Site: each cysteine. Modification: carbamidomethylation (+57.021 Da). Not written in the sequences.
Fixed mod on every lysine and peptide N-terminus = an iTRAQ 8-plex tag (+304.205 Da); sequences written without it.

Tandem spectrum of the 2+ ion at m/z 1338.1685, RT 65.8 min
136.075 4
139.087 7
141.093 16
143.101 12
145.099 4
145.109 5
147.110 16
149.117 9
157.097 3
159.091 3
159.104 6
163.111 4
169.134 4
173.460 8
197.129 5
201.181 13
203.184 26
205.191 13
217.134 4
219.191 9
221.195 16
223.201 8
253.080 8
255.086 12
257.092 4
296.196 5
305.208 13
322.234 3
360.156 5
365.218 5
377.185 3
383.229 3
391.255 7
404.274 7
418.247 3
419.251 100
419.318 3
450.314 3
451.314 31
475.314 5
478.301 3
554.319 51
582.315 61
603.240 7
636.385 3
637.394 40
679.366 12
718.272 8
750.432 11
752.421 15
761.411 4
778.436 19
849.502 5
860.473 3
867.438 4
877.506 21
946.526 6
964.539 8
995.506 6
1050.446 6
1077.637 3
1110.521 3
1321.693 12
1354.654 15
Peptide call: NYPVVSIEDPFDQDDWK - 99%
Calculated monoisotopic mass: 2674.3376 Da; Precursor mass error: -5.7 ppm; Matched intensity: 64%; Cleavages seen: 14 of 16; Measured neutral mass: 2674.322 Da
What each peak is: 451.314 y1; 637.394 y2; 752.421 y3; 867.438 y4; 995.506 y5; 1110.521 y6; 1354.654 y8; 419.251 b1; 582.315 b2; 679.366 b3; 778.436 b4; 877.506 b5; 964.539 b6; 1077.637 b7; 1321.693 b9; 761.411 b4-NH3; 860.473 b5-NH3; 946.526 b6-H2O; 391.255 a1; 554.319 a2; 169.134 int. PV-CO; 197.129 int. PV; 296.196 int. PVV; 360.156 int. DPF; 383.229 int. PVVS; 603.240 int. PFDQD; 136.075 imm. Y; 159.091 imm. W; 305.208 intact tag

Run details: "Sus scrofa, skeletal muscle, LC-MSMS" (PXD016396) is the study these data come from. The origin of the sample is Sus scrofa domesticus. Recorded for this sample: run type: fraction series; strain: Duroc x Landrace x Large White crossbred; material: longissimus dorsi skeletal muscle; multiplexed diets: control (1.31% lysine), lysine deficiency (0.83% lysine), lysine rescue, pooled reference; fraction: 10. The sample was digested using trypsin. Instrument: Orbitrap Fusion; fragmentation: HCD.